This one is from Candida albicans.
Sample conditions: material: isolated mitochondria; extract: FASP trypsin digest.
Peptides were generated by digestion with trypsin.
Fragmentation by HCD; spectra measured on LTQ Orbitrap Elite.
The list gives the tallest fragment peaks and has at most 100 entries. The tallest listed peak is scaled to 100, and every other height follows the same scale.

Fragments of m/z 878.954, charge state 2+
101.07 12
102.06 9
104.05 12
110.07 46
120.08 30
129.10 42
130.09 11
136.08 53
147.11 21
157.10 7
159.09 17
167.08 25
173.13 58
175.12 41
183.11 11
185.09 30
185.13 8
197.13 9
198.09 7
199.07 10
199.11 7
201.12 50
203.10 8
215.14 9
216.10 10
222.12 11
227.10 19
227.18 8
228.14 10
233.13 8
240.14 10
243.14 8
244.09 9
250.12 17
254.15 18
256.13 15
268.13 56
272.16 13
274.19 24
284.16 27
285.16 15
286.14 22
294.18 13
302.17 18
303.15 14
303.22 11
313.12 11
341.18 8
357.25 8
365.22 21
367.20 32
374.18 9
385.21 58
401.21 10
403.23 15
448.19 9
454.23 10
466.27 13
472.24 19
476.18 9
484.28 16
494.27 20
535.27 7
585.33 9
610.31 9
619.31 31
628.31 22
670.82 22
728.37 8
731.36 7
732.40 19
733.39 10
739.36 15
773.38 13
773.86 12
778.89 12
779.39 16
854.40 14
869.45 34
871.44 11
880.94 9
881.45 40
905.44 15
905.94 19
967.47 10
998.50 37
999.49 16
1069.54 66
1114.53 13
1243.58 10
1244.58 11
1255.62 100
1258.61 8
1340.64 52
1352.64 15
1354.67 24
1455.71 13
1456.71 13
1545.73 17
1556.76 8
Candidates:
  SLTTVWAEHLSEEVR	99%
Calculated monoisotopic mass: 1755.8792 Da
Cleavages seen: 11 of 14
Organism: Candida albicans
Precursor neutral mass: 1755.893 Da
Order not shown by the fragments: S1-L2, T4-V5, S11-E12
Marked peaks: immonium E = 102.06; immonium H = 110.07; immonium W = 159.09; a2+ = 173.13; y1+ = 175.12; b2-H2O+ = 183.11; b2+ = 201.12; y2+ = 274.19; b3-H2O+ = 284.16; b3+ = 302.17; b4-H2O+ = 385.21; y3+ = 403.23; b5-H2O+ = 484.28; y9++ = 535.27; y5+ = 619.31; y10++ = 628.31; y12++ = 728.37; y6+ = 732.40; y13++ = 778.89; y7+ = 869.45; y8+ = 998.50; y9+ = 1069.54; y10+ = 1255.62; b12+ = 1354.67; y12+ = 1455.71; y12+ isotope = 1456.71; y13+ = 1556.76